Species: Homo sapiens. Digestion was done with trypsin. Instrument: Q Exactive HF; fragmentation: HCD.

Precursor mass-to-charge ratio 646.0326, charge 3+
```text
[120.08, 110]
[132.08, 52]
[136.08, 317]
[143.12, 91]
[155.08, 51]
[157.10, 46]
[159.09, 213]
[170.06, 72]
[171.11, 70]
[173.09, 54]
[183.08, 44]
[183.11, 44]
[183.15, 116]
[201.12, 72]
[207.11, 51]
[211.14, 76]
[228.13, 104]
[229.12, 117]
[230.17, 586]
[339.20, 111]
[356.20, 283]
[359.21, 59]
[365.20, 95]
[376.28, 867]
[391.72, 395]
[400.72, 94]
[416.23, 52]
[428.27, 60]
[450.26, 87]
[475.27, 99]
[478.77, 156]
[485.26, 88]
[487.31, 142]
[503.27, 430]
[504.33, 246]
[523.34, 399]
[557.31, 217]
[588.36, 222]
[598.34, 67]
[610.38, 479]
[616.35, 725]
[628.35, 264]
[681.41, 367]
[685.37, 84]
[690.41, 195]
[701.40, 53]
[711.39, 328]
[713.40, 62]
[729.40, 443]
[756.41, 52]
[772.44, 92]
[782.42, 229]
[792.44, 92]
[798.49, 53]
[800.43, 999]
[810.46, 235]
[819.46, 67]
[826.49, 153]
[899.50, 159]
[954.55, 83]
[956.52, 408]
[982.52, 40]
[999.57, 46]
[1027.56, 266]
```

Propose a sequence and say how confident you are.
[TMT6plex]-PTEATAVGAVEASFK[TMT6plex]
Match confidence: firm

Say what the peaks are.
376.28	y1+ +K[TMT6plex]
523.34	y2+ +F
610.38	y3+ +S
681.41	y4+ +A
810.46	y5+ +E
428.27	b2+ +[TMT6plex]-PT
557.31	b3+ +E
628.35	b4+ +A
729.40	b5+ +T
800.43	b6+ +A
899.50	b7+ +V
956.52	b8+ +G
1027.56	b9+ +A
792.44	y5-H2O+
711.39	b5-H2O+
782.42	b6-H2O+
701.40	a5+
772.44	a6+
999.57	a9+
143.12	internal AV-CO
155.08	internal AT-H2O
157.10	internal VG
171.11	internal AV
173.09	internal AT
201.12	internal VE-CO
228.13	internal AVG
229.12	internal VE
120.08	immonium F
230.17	intact tag

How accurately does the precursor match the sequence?
Using the theoretical m/z of 646.0312, one obtains an error of +2.1 ppm.

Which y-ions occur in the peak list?
y1, y2, y3, y4 and y5.